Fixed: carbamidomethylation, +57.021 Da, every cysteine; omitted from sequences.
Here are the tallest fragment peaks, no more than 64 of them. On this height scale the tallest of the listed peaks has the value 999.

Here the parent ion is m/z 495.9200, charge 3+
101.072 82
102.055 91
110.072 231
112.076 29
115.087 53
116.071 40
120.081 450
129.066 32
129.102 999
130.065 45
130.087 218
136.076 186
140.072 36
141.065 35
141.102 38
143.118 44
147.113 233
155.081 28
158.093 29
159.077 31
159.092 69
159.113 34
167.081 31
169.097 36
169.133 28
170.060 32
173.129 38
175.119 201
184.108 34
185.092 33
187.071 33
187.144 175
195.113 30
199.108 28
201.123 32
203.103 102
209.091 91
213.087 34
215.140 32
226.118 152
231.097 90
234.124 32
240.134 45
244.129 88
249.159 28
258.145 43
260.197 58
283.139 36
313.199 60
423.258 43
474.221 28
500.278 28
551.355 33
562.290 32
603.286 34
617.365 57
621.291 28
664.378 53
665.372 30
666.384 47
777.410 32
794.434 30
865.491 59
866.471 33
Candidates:
1. DKTEFAQDKYIK, probability 0.90
Monoisotopic mass: 1484.7511 Da | Error: -8.7 ppm | Matched intensity: 56% | Bond coverage: 9 of 11 | Precursor neutral mass: 1484.738 Da
Fragment matches:
m/z 147.113: y1
m/z 260.197: y2
m/z 423.258: y3
m/z 551.355: y4
m/z 666.384: y5
m/z 794.434: y6
m/z 865.491: y7
m/z 244.129: b2
m/z 474.221: b4
m/z 621.291: b5
m/z 129.102: y1-H2O
m/z 130.087: y1-NH3
m/z 777.410: y6-NH3
m/z 562.290: y9-H2O++
m/z 226.118: b2-H2O
m/z 603.286: b5-H2O
m/z 101.072: imm(Q)
m/z 102.055: imm(E)
m/z 120.081: imm(F)
m/z 136.076: imm(Y)

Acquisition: Organism(s): Homo sapiens. Recorded for this sample: material: fibroblast cells; treatment: interleukin 1-beta; extract: nuclear protein fraction; method: data-dependent LC-MS/MS, Q Exactive, label-free. Peptides were generated by digestion with trypsin. Fragmentation type: HCD.